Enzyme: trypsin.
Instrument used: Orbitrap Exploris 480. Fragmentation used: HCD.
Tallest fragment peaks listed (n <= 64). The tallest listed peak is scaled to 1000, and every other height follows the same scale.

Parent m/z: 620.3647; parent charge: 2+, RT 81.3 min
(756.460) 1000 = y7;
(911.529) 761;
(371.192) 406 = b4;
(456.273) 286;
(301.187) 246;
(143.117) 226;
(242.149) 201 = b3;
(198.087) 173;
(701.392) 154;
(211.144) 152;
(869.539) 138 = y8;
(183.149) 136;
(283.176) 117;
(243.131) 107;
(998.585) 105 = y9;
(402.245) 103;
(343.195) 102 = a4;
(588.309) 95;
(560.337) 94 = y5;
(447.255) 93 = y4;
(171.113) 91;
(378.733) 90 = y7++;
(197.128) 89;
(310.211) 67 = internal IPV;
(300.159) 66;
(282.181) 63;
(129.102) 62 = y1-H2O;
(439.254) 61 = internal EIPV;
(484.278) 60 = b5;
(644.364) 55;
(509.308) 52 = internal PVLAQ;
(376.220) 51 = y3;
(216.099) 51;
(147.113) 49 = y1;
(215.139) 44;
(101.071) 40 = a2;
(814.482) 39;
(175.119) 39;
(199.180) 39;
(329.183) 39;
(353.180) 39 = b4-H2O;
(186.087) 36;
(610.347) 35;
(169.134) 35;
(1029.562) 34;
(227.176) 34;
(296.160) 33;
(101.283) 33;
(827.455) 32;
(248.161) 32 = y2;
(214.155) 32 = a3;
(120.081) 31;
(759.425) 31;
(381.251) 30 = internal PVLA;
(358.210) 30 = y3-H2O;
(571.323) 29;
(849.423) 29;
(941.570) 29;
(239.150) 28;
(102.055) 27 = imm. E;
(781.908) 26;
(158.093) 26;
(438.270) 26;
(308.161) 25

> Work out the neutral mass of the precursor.
1238.715 Da, which is the difference m/z − 1.00728 multiplied by 2.

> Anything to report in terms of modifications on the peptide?
No, none.

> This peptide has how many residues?
12 amino acid residues.

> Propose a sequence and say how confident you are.
1) AGIEIPVLAQTK [90%]
Probably mixed in: GTGIPLIADGGLR (2+, m/z 620.36): y1 175.119, b3 216.099, b4 329.183, y4 402.245, y6 588.309, y7 701.392, y8 814.482, y9 911.529